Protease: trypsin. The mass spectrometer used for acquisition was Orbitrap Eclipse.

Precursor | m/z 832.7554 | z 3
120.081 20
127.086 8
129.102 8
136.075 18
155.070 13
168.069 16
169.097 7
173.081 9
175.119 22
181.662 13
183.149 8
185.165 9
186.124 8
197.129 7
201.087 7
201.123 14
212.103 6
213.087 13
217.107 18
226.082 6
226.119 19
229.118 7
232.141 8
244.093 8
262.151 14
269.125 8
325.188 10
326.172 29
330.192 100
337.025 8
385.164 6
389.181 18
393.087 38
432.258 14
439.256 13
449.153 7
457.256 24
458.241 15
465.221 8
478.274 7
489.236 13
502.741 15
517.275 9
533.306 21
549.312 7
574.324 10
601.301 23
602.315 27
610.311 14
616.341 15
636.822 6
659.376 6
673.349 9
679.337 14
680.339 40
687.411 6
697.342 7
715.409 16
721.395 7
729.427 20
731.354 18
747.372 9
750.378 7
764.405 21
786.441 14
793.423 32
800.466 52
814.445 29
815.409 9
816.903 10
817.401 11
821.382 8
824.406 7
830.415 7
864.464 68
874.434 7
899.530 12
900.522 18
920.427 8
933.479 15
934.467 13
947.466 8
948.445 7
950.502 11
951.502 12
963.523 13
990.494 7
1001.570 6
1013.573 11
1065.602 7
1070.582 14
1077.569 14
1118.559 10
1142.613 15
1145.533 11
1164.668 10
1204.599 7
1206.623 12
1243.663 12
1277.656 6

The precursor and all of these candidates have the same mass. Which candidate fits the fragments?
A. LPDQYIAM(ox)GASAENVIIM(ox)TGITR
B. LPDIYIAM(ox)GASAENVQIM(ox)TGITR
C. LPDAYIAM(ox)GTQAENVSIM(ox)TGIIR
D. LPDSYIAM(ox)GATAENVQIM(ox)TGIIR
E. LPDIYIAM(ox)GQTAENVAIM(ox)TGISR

The answer is E, LPDIYIAM(ox)GQTAENVAIM(ox)TGISR. For the b and y ions, the match counts are 3 for A, 9 for B, 4 for C, 2 for D and 19 for E.

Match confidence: near certain, 99%
Labelled peaks:
* 864.46 = y8
* 800.47 = y8-64
* 680.34 = y6
* 793.42 = y7
* 326.17 = b3
* 602.32 = b5
* 175.12 = y1
* 533.31 = y5
* 729.43 = y7-64
* 136.08 = imm. Y
* 715.41 = b6
* 1142.61 = y11-64
* 933.48 = b8
* 616.34 = y6-64
* 1077.57 = y10
* 786.44 = b7
* 432.26 = y4
* 262.15 = y2
* 439.26 = b4
* 489.24 = PDIY internal
* 963.52 = y9
* 1206.62 = y11
* 899.53 = y9-64
* 1013.57 = y10-64
* 574.32 = a5
* 1118.56 = b10
* 183.15 = a2
* 990.49 = b9
* 1277.66 = y12
* 687.41 = a6